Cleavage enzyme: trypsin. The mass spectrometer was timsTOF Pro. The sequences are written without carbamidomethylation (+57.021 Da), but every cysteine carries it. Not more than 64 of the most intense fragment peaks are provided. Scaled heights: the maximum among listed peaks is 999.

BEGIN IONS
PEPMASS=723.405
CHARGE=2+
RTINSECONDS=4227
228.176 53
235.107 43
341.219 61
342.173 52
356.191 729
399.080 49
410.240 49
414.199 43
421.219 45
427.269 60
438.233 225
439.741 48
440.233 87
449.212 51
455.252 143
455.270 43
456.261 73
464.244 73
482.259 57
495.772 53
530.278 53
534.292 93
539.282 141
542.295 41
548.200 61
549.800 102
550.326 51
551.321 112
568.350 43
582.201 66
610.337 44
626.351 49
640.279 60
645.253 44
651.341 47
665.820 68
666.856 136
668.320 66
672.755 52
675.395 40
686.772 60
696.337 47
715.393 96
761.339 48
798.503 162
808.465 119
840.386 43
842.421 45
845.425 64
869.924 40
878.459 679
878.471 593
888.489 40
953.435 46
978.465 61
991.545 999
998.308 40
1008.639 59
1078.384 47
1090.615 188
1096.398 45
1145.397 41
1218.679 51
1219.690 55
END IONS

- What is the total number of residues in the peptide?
  13 residues in total.

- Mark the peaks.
  482.259  y4
539.282  y5
668.320  y6
878.459  y8
439.741  y8²⁺
991.545  y9
1090.615  y10
1218.679  y11
666.856  y12²⁺
356.191  b3
455.270  b4
568.350  b5
464.244  y4-H2O
438.233  b4-NH3
550.326  b5-H2O
551.321  b5-NH3
427.269  a4
235.107  internal FS
341.219  internal QVL
1219.690  y11 M+1

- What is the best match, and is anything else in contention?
  INQVLPLEGFSTK [99%]

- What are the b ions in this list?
  b3, b4 and b5.

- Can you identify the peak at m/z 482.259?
  The ion y4 accounts for m/z 482.259: the last 4 residues (FSTK), charge 1+.